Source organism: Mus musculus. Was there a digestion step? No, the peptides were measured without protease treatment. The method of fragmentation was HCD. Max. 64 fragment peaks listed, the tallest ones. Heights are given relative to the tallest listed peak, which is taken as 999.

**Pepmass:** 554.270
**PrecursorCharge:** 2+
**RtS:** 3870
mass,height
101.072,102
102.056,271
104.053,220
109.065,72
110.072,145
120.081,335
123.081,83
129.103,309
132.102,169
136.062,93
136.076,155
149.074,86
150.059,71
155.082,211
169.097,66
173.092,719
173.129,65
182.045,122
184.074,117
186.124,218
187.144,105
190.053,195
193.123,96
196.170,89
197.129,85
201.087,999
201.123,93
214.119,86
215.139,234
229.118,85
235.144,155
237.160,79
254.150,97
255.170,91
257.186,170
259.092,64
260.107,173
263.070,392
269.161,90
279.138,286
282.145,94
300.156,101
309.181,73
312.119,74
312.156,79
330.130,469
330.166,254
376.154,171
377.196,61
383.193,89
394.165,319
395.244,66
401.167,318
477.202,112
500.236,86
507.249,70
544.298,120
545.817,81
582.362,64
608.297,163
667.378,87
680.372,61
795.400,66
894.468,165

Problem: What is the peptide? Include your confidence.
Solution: AEEAVTLDM(+15.99)L
Confidence: very high, 99%
Alternatives: n/a

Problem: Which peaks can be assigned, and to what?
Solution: y1 at 132.102; y2 at 279.138; y3 at 394.165; y4 at 507.249; y5 at 608.297; b2 at 201.087; b3 at 330.130; b4 at 401.167; b5 at 500.236; y2-64 at 215.139; y3-64 at 330.166; y3-18 at 376.154; y5-64 at 544.298; b3-18 at 312.119; a2 at 173.092; int(EAV-18) at 282.145; int(EAV) at 300.156; int(TLDM(+15.99)) at 477.202; immonium E at 102.056; immonium M at 104.053

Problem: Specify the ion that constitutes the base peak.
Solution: Ion: b2. m/z: 201.087. Corresponds to the first 2 residues (AE), charge 1+.

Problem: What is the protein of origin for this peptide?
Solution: ATP synthase F(1) complex subunit delta, mitochondrial (Atp5f1d, Q9D3D9), residues 116 to 125.

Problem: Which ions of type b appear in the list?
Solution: b2, b3, b4 and b5.

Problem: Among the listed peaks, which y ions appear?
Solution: y1, y2, y3, y4 and y5.